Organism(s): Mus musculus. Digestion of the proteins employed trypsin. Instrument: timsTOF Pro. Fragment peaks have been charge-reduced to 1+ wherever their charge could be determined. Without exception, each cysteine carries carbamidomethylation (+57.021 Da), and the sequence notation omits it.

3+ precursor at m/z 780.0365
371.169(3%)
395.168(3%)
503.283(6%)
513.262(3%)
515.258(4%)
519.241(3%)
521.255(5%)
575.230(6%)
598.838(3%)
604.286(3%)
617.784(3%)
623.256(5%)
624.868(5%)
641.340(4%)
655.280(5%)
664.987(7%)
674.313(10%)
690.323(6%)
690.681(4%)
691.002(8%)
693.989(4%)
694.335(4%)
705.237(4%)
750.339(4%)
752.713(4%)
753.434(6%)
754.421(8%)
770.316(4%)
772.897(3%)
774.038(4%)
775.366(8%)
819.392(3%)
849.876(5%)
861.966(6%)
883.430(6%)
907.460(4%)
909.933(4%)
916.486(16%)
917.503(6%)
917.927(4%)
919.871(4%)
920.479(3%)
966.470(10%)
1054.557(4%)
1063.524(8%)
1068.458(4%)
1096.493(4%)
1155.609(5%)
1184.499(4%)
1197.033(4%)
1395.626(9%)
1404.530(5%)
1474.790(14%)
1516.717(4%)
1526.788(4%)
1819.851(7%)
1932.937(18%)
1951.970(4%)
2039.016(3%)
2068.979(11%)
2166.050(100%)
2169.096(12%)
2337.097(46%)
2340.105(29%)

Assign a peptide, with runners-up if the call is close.
GDPHLCDFLETHYLHEQVK
Certainty: very strong, 99%

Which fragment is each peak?
  395.17 internal-HEQ
  503.28 y4+
  515.26 internal-THYL
  623.26 internal-PHLCD
  753.43 y6+
  774.04 p-H2O+++
  849.88 b14++
  909.93 y14++
  916.49 y7+
  966.47 y15++
  1096.49 b18++
  1184.50 b10+
  1526.79 y12-NH3+
  2068.98 y16+
  2166.05 y17+

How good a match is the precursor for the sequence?
Expected m/z 780.0355; deviation +1.2 ppm.

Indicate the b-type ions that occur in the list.
b10, b14 and b18.

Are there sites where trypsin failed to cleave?
Missed sites: 0.